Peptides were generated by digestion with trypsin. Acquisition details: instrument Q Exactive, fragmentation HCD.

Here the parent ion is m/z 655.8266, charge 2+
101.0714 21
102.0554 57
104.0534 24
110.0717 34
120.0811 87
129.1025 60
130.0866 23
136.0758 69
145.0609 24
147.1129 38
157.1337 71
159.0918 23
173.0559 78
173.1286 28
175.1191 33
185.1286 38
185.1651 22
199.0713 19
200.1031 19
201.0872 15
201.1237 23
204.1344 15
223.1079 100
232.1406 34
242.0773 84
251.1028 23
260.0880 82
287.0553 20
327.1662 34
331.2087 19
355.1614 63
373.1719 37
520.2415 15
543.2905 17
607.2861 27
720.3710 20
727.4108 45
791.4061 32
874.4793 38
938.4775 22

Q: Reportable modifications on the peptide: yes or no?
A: Yes, it has carbamylation on the N-terminus and oxidation on M7.

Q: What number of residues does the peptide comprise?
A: It contains 11 residues.

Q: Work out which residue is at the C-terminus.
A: The residue is arginine (R).

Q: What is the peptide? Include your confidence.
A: [Carbamyl]-ESLFAIM[Oxidation]EVGR 0.90

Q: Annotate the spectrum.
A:
- 102.0554: imm(E)
- 104.0534: imm(M)
- 120.0811: imm(F)
- 145.0609: a1
- 157.1337: internal AI-28
- 173.0559: b1
- 173.1286: internal SL-28
- 175.1191: y1
- 185.1286: internal AI
- 201.1237: internal SL
- 232.1406: y2
- 242.0773: b2-18
- 260.0880: b2
- 331.2087: y3
- 355.1614: b3-18
- 373.1719: b3
- 520.2415: b4
- 543.2905: y5-64
- 607.2861: y5
- 720.3710: y6
- 727.4108: y7-64
- 791.4061: y7
- 874.4793: y8-64
- 938.4775: y8